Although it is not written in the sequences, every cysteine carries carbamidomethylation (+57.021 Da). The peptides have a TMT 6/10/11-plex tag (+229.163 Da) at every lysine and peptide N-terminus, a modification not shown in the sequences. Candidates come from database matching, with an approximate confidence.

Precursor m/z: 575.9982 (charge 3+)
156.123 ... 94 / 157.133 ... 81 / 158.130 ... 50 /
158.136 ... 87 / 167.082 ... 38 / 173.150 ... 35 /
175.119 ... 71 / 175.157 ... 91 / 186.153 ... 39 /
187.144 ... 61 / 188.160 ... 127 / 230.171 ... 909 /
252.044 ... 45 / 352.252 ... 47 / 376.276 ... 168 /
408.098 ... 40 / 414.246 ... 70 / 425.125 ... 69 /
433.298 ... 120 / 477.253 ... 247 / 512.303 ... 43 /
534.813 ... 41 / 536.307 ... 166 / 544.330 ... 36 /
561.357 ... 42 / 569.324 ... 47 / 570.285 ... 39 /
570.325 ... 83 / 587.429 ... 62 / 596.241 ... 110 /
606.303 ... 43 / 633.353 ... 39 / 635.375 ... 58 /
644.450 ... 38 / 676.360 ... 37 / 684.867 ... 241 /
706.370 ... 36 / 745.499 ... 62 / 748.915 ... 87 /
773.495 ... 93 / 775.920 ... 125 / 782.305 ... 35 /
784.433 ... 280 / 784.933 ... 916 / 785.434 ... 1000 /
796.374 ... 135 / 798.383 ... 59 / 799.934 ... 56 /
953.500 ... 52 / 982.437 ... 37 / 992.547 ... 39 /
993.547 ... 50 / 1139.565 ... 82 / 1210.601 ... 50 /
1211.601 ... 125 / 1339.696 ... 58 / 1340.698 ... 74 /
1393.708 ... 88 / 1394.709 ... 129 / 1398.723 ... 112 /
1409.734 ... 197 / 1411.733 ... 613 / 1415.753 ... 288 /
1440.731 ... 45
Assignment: none found

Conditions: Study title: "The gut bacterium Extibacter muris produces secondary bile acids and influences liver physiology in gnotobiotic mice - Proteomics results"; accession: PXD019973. The sample comes from Mus musculus. Recorded for this sample: material: liver. Protein cleavage by trypsin. Spectra from Q Exactive HF.